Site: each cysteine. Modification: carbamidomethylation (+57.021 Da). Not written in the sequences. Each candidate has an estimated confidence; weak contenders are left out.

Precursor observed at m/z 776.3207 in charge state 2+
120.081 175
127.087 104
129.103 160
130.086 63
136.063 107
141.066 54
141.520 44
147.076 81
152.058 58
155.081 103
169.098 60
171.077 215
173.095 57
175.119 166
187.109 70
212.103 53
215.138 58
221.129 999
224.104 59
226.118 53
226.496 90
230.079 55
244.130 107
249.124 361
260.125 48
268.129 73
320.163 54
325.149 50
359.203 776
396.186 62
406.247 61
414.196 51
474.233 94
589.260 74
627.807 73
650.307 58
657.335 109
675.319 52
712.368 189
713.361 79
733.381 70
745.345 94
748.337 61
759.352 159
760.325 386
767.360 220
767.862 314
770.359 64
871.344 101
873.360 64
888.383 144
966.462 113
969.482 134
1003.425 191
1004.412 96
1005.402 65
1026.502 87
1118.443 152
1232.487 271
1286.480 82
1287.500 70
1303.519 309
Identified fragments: 175.119 [y1]; 359.203 [y3]; 474.233 [y4]; 589.260 [y5]; 760.325 [y7]; 888.383 [y8]; 1003.425 [y9]; 1118.443 [y10]; 1232.487 [y11]; 1303.519 [y12]; 249.124 [b2]; 320.163 [b3]; 871.344 [y8-NH3]; 1286.480 [y12-NH3]; 221.129 [a2]; 230.079 [internal-ND]; 120.081 [imm(F)]
Proposed peptide: TFANDDQGNDDPSR 99%
Formula: C61H90N20O28 | Error: +2.3 ppm | Intensity explained: 52% | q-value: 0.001 | Observed mass: 1550.627 Da

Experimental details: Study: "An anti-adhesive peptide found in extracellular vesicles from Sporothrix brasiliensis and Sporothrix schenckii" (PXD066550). The sample originates from Sporothrix sp. Proteins were subjected to digestion with trypsin. The instrument in this experiment was Orbitrap Exploris 480; ions were fragmented by HCD.